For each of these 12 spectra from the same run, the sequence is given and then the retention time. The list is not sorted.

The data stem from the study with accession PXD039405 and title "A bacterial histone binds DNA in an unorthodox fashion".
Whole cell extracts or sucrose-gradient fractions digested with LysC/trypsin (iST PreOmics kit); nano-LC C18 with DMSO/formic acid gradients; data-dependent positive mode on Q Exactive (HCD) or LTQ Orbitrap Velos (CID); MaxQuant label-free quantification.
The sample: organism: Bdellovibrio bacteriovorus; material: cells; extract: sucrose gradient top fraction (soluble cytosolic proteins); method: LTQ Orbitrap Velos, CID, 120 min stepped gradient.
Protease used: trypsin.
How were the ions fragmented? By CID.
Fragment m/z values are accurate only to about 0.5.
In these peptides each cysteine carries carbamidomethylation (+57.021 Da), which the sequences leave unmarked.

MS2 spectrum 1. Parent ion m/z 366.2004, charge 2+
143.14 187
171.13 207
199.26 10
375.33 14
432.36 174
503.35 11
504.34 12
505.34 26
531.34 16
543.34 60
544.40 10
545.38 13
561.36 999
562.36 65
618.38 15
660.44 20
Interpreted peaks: {"y3": 375.33, "y4": 432.36, "y5": 561.36, "b2": 171.13, "y5-H2O": 543.34, "a2": 143.14, "y5 isotope": 562.36}
Leading candidate: AVEGLDK
Assignment confidence: confident
tR = 35.0 min

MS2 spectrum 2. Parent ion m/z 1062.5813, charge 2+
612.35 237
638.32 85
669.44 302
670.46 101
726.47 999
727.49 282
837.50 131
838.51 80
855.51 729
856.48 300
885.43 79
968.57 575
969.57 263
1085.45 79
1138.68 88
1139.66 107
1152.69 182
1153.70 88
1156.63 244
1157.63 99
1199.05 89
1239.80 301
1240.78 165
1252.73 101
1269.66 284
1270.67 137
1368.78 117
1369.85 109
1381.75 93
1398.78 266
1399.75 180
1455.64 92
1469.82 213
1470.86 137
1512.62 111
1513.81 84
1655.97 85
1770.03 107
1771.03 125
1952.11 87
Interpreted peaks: {"y5": 612.35, "y6": 669.44, "y7": 726.47, "y8": 855.51, "y9": 968.57, "y11": 1152.69, "y12": 1239.80, "y13": 1368.78, "y14": 1469.82, "y15": 1655.97, "y16": 1770.03, "b8": 885.43, "b10": 1085.45, "b11": 1156.63, "b12": 1269.66, "b13": 1398.78, "b14": 1455.64, "y8-H2O": 837.50, "b6-NH3": 638.32, "b11-H2O": 1138.68, "b11-NH3": 1139.66, "b12-NH3": 1252.73, "b13-NH3": 1381.75, "y6 isotope": 670.46, "y7 isotope": 727.49, "y8 isotope": 856.48, "y9 isotope": 969.57, "y11 isotope": 1153.70, "b11 isotope": 1157.63, "y12 isotope": 1240.78, "b12 isotope": 1270.67, "y13 isotope": 1369.85, "b13 isotope": 1399.75, "y14 isotope": 1470.86, "y16 isotope": 1771.03}
Leading candidate: AALVNWTESLALEGGPLNIR
Assignment confidence: confident
tR = 131.5 min

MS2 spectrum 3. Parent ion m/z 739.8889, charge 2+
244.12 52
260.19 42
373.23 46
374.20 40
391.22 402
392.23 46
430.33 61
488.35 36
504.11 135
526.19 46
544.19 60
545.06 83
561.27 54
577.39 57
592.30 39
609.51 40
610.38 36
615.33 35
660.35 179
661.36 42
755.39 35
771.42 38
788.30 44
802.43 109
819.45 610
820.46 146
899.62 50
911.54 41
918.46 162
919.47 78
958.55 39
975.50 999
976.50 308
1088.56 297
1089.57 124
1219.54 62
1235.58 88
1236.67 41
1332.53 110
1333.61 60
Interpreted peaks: {"y2": 260.19, "y3": 373.23, "y4": 430.33, "y5": 577.39, "y7": 819.45, "y8": 918.46, "y9": 975.50, "y9++": 488.35, "y10": 1088.56, "y10++": 545.06, "y11": 1235.58, "b2": 244.12, "b3": 391.22, "b4": 504.11, "b5": 561.27, "b6": 660.35, "b7": 788.30, "b11": 1219.54, "b12": 1332.53, "y7-NH3": 802.43, "y9-NH3": 958.55, "b5-NH3": 544.19, "b7-NH3": 771.42, "b3 isotope": 392.23, "b6 isotope": 661.36, "y7 isotope": 820.46, "y8 isotope": 919.47, "y9 isotope": 976.50, "y10 isotope": 1089.57, "y11 isotope": 1236.67, "b12 isotope": 1333.61}
Leading candidate: NEFLGVQNM[Oxidation]GLIK
Assignment confidence: confident
tR = 104.5 min

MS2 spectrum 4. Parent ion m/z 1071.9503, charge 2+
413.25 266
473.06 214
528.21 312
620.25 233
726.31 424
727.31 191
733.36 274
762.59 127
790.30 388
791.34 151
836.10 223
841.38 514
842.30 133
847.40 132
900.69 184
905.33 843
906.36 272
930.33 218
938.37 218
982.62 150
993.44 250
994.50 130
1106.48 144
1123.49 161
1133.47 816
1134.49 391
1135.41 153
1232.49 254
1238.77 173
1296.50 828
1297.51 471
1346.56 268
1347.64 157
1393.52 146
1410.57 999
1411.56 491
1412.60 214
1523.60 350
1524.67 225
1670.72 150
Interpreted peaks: {"y3": 413.25, "y4": 528.21, "y6": 790.30, "y7": 905.33, "y9": 1133.47, "y10": 1296.50, "y11": 1410.57, "y12": 1523.60, "y12++": 762.59, "y13": 1670.72, "y13++": 836.10, "y14++": 900.69, "b4": 473.06, "b5": 620.25, "b6": 733.36, "b7": 847.40, "b9": 1123.49, "y11-NH3": 1393.52, "b8-NH3": 993.44, "b9-NH3": 1106.48, "y6 isotope": 791.34, "y7 isotope": 906.36, "b8-NH3 isotope": 994.50, "y9 isotope": 1134.49, "y10 isotope": 1297.51, "y11 isotope": 1411.56, "y12 isotope": 1524.67}
Leading candidate: DVEEFLNYLDDM[Oxidation]DDTHR
Assignment confidence: confident
tR = 128.0 min

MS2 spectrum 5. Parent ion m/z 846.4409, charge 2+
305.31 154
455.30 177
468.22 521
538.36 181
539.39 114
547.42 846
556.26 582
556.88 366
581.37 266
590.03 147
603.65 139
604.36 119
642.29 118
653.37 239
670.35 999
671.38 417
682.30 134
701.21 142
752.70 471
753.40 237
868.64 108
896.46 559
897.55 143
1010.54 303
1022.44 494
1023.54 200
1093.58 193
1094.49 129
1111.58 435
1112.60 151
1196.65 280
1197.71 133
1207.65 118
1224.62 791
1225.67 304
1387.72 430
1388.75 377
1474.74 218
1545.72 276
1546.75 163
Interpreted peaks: {"y3": 305.31, "y4": 468.22, "y5": 581.37, "y6": 682.30, "y9": 1022.44, "b4": 455.30, "b5": 556.26, "b6": 670.35, "b8": 896.46, "b9": 1010.54, "b10": 1111.58, "b11": 1224.62, "b12": 1387.72, "b13": 1474.74, "b14": 1545.72, "b5-H2O": 538.36, "b6-NH3": 653.37, "b10-H2O": 1093.58, "b11-NH3": 1207.65, "a6": 642.29, "a11": 1196.65, "b6 isotope": 671.38, "b8 isotope": 897.55, "y9 isotope": 1023.54, "b10 isotope": 1112.60, "b11 isotope": 1225.67, "b12 isotope": 1388.75, "b14 isotope": 1546.75}
Leading candidate: RQAVTNPENTIYSAK
Assignment confidence: confident
tR = 55.5 min

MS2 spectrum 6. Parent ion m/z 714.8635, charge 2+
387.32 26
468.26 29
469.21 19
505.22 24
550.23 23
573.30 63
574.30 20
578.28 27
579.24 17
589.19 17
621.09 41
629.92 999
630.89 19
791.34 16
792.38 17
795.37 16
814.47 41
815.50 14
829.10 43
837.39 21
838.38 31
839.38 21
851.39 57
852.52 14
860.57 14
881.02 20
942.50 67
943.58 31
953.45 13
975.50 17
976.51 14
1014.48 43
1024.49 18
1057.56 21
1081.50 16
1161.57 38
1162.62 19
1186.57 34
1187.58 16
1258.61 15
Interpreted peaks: {"y7": 851.39, "y8": 1014.48, "y9": 1161.57, "y10++": 629.92, "b5": 578.28, "a4": 387.32, "a5": 550.23, "y7 isotope": 852.52, "y9 isotope": 1162.62}
Leading candidate: GLPFYFDLQSNK
Assignment confidence: confident
tR = 123.0 min

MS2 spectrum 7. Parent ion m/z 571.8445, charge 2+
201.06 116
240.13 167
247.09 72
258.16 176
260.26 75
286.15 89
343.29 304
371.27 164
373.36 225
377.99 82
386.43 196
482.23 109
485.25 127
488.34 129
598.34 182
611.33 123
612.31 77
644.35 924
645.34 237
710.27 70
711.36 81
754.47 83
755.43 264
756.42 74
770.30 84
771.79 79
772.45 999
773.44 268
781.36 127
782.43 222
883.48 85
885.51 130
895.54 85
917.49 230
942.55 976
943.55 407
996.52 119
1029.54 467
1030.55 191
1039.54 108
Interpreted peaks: {"y2": 260.26, "y3": 373.36, "y4": 488.34, "y6": 644.35, "y7": 772.45, "y8": 885.51, "y9": 942.55, "y10": 1029.54, "b2": 201.06, "b3": 258.16, "b4": 371.27, "b6": 598.34, "b8": 770.30, "b9": 883.48, "b10": 996.52, "y7-H2O": 754.47, "y7-NH3": 755.43, "b3-H2O": 240.13, "b5-NH3": 482.23, "a4": 343.29, "y6 isotope": 645.34, "y7-NH3 isotope": 756.42, "y7 isotope": 773.44, "y9 isotope": 943.55, "y10 isotope": 1030.55}
Leading candidate: ISGLQVGDLLK
Assignment confidence: confident
tR = 116.5 min

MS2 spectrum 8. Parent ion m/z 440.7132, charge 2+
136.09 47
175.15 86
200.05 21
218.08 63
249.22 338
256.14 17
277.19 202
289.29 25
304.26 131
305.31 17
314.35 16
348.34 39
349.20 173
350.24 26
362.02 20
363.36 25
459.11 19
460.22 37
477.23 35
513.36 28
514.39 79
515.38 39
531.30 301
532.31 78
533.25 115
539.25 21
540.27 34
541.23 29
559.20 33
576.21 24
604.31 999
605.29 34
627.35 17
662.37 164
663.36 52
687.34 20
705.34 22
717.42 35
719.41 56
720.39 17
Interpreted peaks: {"y1": 175.15, "y2": 289.29, "y4": 533.25, "y5": 604.31, "y6": 717.42, "b2": 277.19, "b3": 348.34, "a2": 249.22, "y5 isotope": 605.29}
Leading candidate: YLADENR
Assignment confidence: confident
tR = 34.8 min

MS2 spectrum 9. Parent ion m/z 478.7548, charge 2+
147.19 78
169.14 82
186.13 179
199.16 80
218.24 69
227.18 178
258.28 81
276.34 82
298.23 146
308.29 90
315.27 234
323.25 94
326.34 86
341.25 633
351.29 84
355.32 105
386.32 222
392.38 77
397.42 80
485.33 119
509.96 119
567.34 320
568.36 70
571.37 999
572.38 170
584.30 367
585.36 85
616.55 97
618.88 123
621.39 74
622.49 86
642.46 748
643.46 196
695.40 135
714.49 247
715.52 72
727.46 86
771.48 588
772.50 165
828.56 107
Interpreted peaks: {"y1": 147.19, "y2": 276.34, "y5": 571.37, "y6": 642.46, "y7": 771.48, "b2": 186.13, "b3": 315.27, "b5": 485.33, "b6": 584.30, "y2-H2O": 258.28, "y3-H2O": 355.32, "b2-NH3": 169.14, "b3-NH3": 298.23, "b6-NH3": 567.34, "b4 or y7++": 386.32, "b6-NH3 isotope": 568.36, "y5 isotope": 572.38, "b6 isotope": 585.36, "y6 isotope": 643.46, "y7 isotope": 772.50}
Leading candidate: ANEAVVPEK
Assignment confidence: confident
tR = 37.4 min

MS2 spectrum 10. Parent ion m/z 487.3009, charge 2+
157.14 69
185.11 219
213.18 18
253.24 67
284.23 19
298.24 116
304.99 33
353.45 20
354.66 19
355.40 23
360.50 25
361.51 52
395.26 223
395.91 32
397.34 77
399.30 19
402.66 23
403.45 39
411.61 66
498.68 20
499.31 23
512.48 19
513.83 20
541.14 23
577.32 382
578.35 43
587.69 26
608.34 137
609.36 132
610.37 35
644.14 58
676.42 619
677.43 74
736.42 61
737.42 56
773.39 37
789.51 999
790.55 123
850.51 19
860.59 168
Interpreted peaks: {"y5": 577.32, "y6": 676.42, "y7": 789.51, "y7++": 395.26, "y8": 860.59, "b2": 185.11, "b3": 298.24, "b4": 397.34, "a2": 157.14, "y5 isotope": 578.35, "y6 isotope": 677.43, "y7 isotope": 790.55}
Leading candidate: IAIVTDLTK
Assignment confidence: confident
tR = 93.5 min

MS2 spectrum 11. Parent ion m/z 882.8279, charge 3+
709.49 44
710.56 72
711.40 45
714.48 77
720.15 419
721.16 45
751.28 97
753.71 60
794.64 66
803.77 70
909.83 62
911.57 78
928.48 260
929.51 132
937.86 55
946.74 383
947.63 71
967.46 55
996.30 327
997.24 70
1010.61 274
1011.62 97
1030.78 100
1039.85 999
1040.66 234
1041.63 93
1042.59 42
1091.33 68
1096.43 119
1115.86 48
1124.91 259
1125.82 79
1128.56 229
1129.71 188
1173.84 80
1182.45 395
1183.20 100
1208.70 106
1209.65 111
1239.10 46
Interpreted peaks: {"y6": 714.48, "y8": 928.48, "y10": 1128.56, "y13++": 720.15, "y17++": 946.74, "y18++": 996.30, "y19++": 1039.85, "y20++": 1096.43, "y21++": 1124.91, "y22++": 1182.45, "b9": 911.57, "b10": 1010.61, "b12": 1208.70, "b14++": 710.56, "b21++": 1091.33, "y11-H2O": 1209.65, "y19-H2O++": 1030.78, "y8 isotope": 929.51, "b10 isotope": 1011.62, "y10 isotope": 1129.71}
Leading candidate: GLIDGISVRVPTPNVSLVDFTFTAK
Assignment confidence: confident
tR = 132.1 min

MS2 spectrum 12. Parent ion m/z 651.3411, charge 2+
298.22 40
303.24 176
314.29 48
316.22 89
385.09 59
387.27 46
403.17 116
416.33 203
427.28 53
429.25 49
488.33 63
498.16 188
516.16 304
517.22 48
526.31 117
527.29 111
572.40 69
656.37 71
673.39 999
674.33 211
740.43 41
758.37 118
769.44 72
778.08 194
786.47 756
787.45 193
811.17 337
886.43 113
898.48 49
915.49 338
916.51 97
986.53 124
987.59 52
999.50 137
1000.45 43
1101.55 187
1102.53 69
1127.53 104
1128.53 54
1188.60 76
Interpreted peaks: {"y2": 303.24, "y3": 416.33, "y5": 673.39, "y6": 786.47, "y7": 915.49, "y8": 986.53, "y9": 1101.55, "y10": 1188.60, "b3": 316.22, "b4": 387.27, "b5": 516.16, "b7": 758.37, "b8": 886.43, "b9": 999.50, "b10": 1127.53, "y4-H2O": 526.31, "y5-NH3": 656.37, "y6-NH3": 769.44, "y7-NH3": 898.48, "b3-H2O": 298.22, "b5-H2O": 498.16, "b7-H2O": 740.43, "a5": 488.33, "b5 isotope": 517.22, "y5 isotope": 674.33, "y6 isotope": 787.45, "y7 isotope": 916.51, "y8 isotope": 987.59, "b9 isotope": 1000.45, "y9 isotope": 1102.53, "b10 isotope": 1128.53}
Leading candidate: ISDAEIEQLQR
Assignment confidence: confident
tR = 83.6 min